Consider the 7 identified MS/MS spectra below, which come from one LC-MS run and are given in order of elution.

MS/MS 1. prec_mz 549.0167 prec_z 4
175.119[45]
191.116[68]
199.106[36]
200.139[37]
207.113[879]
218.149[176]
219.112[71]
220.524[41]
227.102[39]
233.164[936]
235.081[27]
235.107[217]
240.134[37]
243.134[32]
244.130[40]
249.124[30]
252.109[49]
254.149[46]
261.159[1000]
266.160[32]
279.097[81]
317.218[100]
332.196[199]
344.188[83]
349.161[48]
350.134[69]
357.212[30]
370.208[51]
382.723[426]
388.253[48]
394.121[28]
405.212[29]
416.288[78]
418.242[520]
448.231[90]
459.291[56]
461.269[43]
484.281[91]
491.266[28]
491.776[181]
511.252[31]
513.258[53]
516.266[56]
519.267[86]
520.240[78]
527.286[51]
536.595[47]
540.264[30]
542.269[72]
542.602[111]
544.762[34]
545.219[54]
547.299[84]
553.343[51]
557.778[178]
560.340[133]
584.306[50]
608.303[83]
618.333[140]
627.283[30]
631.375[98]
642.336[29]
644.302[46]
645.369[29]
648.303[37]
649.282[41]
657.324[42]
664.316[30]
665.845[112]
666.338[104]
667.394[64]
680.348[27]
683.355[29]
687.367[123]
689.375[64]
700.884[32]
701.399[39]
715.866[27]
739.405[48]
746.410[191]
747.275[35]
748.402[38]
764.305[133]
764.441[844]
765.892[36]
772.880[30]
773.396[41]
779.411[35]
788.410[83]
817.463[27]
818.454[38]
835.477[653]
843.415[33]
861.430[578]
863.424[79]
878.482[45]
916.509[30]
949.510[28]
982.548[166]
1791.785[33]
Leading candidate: KEFDEDVYNHKTPESNIK - highly likely, 90%
Chemical formula: C96H145N25O34
Precursor mass error: -0.4 ppm
Intensity explained: 9%
What each peak is:
ion	m/z
b6	764.305
y6	687.367
y11++	665.845
y6++	344.188
y7	788.410
b4	520.240
y9++	527.286
y10++	584.306
b4-NH3++	252.109
y4	461.269
y11-NH3++	657.324
b5	649.282
b2-H2O	240.134
b6-NH3	747.275
prec-NH3++++	544.762
y13++	772.880
y8	916.509
y3-NH3	357.212
b3	405.212
Probable second peptide in the scan: IFAPNHVVAK (2+), giving y2 218.149, b2 261.159, y3 317.218, b3 332.196, y4 416.288, y5 553.343, b6 680.348, y7 764.441, y8 835.477, b8 878.482, y9 982.548

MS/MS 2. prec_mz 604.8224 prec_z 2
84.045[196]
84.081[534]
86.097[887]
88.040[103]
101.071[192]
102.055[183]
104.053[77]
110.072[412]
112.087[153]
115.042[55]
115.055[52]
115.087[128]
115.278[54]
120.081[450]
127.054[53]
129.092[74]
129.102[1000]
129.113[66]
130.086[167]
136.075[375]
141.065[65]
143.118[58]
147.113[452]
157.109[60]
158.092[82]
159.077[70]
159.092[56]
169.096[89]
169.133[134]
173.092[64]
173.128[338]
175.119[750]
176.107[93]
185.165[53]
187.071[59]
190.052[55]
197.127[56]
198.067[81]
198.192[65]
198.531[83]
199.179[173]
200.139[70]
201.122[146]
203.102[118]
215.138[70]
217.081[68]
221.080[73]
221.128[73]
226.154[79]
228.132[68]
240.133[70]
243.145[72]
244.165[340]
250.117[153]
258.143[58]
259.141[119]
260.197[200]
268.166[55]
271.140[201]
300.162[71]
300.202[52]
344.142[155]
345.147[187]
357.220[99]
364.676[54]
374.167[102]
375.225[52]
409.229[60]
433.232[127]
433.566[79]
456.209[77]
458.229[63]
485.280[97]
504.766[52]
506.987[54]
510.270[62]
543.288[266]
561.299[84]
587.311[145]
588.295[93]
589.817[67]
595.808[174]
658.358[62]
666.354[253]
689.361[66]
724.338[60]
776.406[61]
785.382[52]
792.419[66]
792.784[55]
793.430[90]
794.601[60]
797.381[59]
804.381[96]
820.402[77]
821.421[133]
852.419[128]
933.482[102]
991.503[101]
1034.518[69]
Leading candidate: SLRADYNLTR - almost certain, 99%
Chemical formula: C51H85N17O17
Precursor mass error: -0.6 ppm
Intensity explained: 33%
What each peak is:
ion	m/z
immonium L/I	86.097
y1	175.119
immonium Y	136.075
a2	173.128
b5	543.288
y5	666.354
prec-H2O++	595.808
immonium R-NH3	112.087
b2	201.122
y7	852.419
y2-NH3	259.141
immonium D	88.040
b8	933.482
y8-NH3	991.503
b3	357.220
y4-H2O	485.280
y9++	561.299
y1-NH3	158.092
b7	820.402
b9	1034.518
immonium R	129.113
b8-H2O++	458.229
y1-H2O	157.109
y8++	504.766

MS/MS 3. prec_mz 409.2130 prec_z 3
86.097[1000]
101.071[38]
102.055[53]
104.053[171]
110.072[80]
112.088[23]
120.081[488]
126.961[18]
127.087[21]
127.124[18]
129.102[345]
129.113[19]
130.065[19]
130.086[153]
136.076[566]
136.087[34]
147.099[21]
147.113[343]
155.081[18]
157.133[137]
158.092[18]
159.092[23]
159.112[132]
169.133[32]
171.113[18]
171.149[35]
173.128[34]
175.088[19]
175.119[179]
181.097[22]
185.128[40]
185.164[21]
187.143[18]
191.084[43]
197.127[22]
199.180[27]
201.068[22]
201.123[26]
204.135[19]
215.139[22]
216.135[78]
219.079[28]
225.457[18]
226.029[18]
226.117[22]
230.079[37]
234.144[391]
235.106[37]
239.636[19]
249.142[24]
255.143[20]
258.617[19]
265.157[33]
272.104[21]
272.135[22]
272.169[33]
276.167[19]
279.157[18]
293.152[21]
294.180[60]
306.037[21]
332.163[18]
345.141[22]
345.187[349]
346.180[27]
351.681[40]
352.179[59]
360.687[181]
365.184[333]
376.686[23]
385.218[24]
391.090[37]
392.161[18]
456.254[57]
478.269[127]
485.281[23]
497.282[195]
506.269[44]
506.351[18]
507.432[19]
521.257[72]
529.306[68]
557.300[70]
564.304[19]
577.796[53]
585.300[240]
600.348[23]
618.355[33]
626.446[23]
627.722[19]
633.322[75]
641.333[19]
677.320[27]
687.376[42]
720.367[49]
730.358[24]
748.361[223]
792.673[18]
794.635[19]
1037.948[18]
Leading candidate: ALRDEYIMSK - almost certain, 99%
Chemical formula: C53H88N14O17S
Precursor mass error: -0.1 ppm
Intensity explained: 60%
What each peak is:
ion	m/z
immonium L/I	86.097
immonium Y	136.076
y2	234.144
y1-H2O	129.102
y1	147.113
y3	365.184
b5	585.300
b6	748.361
immonium M	104.053
y1-NH3	130.086
a2	157.133
y4	478.269
y2-H2O	216.135
y8++	521.257
a5	557.300
b4	456.254
y9++	577.796
immonium E	102.055
a6	720.367
int MS-CO	191.084
b2	185.128
int MS	219.079
int LRD	385.218
b6-H2O	730.358
immonium R-NH3	112.088
y6-H2O++	376.686
int MS-H2O	201.068
int RD	272.135
b5++	293.152
immonium R	129.113
y4++	239.636
y5	641.333
int IMS	332.163

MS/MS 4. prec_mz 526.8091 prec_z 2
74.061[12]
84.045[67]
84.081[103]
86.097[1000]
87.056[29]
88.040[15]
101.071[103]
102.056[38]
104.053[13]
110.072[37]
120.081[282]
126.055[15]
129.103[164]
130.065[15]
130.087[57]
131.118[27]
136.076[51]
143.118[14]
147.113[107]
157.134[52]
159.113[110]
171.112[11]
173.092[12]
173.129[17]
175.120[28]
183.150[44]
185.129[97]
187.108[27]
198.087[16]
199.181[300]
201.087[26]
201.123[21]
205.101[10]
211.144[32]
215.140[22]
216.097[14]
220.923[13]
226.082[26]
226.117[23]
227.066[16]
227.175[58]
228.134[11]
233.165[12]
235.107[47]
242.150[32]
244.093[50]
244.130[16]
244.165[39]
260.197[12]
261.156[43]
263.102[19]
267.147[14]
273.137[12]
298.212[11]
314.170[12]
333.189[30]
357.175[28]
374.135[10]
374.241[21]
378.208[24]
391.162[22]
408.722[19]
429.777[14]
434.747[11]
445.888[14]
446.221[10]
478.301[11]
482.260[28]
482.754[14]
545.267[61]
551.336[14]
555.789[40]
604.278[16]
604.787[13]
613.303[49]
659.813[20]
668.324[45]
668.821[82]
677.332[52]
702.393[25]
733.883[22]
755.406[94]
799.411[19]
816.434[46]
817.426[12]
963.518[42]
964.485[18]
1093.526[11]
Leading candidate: ALLPLPDGTR - highly likely, 95%
Chemical formula: C47H81N13O14
Precursor mass error: +1.0 ppm
Intensity explained: 33%
What each peak is:
ion	m/z
immonium L/I	86.097
b2	185.129
y7	755.406
y5	545.267
a2	157.134
y3	333.189
y1	175.120
y7++	378.208
immonium D	88.040
immonium T	74.061
y5++	273.137
y8++	434.747
b3	298.212

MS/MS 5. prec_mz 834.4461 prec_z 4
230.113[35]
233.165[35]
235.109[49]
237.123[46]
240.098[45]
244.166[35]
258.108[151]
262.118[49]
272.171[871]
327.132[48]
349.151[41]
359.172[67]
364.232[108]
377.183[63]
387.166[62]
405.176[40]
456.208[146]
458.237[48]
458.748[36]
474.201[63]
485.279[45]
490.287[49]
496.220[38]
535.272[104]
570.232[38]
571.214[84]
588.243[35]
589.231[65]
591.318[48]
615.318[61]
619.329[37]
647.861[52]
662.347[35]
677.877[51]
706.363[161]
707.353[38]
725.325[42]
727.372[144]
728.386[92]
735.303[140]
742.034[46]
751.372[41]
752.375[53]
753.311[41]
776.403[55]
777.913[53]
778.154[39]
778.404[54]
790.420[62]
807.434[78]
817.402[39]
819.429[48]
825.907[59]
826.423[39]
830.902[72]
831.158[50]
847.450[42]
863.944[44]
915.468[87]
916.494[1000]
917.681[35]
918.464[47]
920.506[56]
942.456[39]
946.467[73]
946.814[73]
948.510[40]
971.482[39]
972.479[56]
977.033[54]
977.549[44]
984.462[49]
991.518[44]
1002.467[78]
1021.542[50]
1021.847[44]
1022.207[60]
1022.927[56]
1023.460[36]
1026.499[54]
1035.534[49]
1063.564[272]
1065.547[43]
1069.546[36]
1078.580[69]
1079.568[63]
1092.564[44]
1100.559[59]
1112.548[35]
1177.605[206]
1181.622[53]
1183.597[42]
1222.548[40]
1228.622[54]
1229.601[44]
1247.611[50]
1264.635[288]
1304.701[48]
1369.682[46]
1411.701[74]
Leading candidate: ILHGGMVAQQGLLHVGDIIKEVNGQPVGSDPR - highly likely, 90%
Chemical formula: C145H240N44O44S
Precursor mass error: -1.9 ppm
Intensity explained: 23%
What each peak is:
ion	m/z
y2	272.171
int PVGSD	456.208
y7	727.372
b3	364.232
b14++	728.386
int GMVA	359.172
b18++	920.506
y10	1026.499
b19++	977.033
b10	1035.534
b6-H2O	591.318
b25++	1304.701
b17++	863.944
b11	1092.564
y20++	1065.547
Probable second peptide in the scan: EGAFSNFPISEETIK (2+), giving b3 258.108, b4 405.176, y4 490.287, y5 619.329, y6 706.363, y8 916.494, y9 1063.564, y10 1177.605, y11 1264.635, y12 1411.701

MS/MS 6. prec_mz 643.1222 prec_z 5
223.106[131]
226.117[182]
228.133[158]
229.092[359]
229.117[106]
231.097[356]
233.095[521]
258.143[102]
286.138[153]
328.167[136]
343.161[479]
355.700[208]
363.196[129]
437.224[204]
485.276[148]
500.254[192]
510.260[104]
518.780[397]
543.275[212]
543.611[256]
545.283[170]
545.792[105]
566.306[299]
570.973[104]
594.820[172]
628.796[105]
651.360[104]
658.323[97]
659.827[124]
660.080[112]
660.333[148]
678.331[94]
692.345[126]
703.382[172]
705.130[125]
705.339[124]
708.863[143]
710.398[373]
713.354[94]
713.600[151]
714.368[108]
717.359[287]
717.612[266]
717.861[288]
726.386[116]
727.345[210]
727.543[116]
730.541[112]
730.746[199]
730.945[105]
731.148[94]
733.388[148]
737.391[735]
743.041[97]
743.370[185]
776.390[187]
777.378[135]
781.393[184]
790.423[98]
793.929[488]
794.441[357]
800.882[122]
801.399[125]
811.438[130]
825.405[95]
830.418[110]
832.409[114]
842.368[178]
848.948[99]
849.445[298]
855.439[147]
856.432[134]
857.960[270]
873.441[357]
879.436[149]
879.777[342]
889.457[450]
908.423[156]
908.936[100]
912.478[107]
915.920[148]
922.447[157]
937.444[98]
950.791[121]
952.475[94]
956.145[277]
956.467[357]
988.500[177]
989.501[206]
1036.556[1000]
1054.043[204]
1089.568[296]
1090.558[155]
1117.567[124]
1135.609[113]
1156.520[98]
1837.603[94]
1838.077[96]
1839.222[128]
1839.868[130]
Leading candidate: MTITEFMNHPWIMQSTKVPQTPLHTSR - almost certain, 99%
Chemical formula: C142H223N39O40S3
Precursor mass error: -0.9 ppm
Intensity explained: 27%
What each peak is:
ion	m/z
y9	1036.556
b2	233.095
y9++	518.780
y6	710.398
y22+++ 13C	879.777
y24+++	956.145
y6++	355.700
y18++	1054.043
y4	500.254
y23+++	922.447
y22+++	879.436
b15-NH3++	915.920
b3-H2O	328.167
y7	811.438
y3	363.196
b6-H2O	705.339
y13++	726.386
y10	1135.609
y21+++	830.418
y16++	912.478
y9-NH3++	510.260
y15+++	570.973
y14++	790.423

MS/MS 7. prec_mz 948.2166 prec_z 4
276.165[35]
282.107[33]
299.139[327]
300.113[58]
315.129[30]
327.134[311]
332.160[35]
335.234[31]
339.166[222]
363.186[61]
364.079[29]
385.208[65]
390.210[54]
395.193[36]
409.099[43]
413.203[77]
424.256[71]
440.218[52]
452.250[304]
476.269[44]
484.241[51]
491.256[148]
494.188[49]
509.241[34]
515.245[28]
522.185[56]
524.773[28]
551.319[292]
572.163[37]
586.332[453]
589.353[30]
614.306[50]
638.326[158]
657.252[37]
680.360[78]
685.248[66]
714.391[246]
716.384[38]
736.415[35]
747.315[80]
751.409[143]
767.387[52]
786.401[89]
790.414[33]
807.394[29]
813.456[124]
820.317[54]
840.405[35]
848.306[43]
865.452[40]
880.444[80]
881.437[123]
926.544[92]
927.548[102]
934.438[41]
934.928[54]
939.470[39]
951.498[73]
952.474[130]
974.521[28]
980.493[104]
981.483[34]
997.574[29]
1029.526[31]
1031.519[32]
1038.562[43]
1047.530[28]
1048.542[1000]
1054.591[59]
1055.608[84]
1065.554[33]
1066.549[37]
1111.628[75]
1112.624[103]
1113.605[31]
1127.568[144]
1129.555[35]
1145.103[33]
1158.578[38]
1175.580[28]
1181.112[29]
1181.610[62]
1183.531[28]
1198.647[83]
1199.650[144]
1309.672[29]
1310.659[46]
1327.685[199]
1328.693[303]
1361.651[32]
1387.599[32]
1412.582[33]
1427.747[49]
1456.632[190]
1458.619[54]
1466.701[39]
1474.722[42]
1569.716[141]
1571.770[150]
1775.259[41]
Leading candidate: ETSLAENIWQEQPHSKGPSVPFSIFDEFLLSEK - highly likely, 90%
Chemical formula: C173H257N41O55
Precursor mass error: -5.3 ppm
Intensity explained: 19%
What each peak is:
ion	m/z
y11 13C	1328.693
y11	1327.685
y13	1571.770
y9	1127.568
y8	980.493
y13++	786.401
b4-H2O	413.203
y21++ 13C	1181.610
y3	363.186
b3-H2O	300.113
b5-H2O	484.241
y11-NH3	1310.659
y4	476.269
y12	1474.722
y7	865.452
y25++	1466.701
b21++	1158.578
b8-H2O	840.405
y6	736.415
y5	589.353
y23++	1309.672
y21++	1181.112

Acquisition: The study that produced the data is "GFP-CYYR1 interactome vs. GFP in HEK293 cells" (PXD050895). organism=Homo sapiens. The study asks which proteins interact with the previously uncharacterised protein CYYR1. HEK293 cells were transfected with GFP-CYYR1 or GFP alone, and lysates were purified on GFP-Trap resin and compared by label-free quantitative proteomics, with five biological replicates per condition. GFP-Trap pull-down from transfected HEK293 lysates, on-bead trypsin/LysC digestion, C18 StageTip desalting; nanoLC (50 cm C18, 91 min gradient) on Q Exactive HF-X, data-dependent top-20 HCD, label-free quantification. Conditions of this sample: strain: HEK293; material: cell lysate; extract: GFP-Trap affinity pull-down. The protease here was trypsin. Spectra were acquired by HCD fragmentation; the instrument was Q Exactive HF-X.